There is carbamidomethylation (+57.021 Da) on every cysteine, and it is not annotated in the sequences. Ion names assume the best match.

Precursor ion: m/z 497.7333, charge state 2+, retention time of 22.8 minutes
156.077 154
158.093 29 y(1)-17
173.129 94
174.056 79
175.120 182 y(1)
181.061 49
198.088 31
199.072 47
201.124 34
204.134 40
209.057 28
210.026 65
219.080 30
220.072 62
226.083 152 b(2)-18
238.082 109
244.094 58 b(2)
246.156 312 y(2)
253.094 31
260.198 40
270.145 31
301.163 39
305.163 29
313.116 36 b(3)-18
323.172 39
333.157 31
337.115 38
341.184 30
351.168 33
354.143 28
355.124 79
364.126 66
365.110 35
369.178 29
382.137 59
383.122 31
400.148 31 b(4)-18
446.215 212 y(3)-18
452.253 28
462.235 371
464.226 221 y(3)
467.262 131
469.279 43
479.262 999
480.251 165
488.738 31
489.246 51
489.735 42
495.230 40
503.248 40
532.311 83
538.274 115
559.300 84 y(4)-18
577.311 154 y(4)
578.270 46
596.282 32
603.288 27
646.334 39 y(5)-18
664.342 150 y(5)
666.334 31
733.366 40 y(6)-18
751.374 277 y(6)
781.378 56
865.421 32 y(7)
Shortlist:
1. ENSSLW(+31.99)AR (90%)
Mass error: +0.5 ppm | Explained intensity: 34% | Bond coverage: 7 of 7 | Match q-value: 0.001 | Protein: Photosystem II protein D1 (psbA, P07753)

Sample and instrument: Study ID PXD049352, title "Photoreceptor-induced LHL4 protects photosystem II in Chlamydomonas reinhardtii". Origin (species): Chlamydomonas reinhardtii. Mildly lysed cells crosslinked with DMTMM, thylakoids purified and separated by BN-PAGE; LHL4 bands excised, re-crosslinked, in-gel digested; 180 min LC gradient, Orbitrap Exploris 480, stepped HCD, charge 3-8. Proteins were proteolysed with trypsin. Acquisition was done on Orbitrap Exploris 480.